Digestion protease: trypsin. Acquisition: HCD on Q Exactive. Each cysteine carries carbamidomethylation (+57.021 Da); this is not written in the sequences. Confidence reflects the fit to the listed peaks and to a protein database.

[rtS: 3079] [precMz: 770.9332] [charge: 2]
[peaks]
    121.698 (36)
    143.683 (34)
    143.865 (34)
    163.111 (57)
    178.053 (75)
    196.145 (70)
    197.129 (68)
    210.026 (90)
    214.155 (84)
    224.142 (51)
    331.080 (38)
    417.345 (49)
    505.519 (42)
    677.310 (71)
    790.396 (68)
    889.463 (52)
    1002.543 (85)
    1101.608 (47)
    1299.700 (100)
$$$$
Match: QLPTVLVLSEGQEK (prob. 0.90)
Elemental formula: C68H117N17O23
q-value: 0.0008
Fragment annotation: 214.16 (a2); 224.14 (b2-H2O); 677.31 (y6); 790.40 (y7); 889.46 (y8); 1002.54 (y9); 1101.61 (y10); 1299.70 (y12)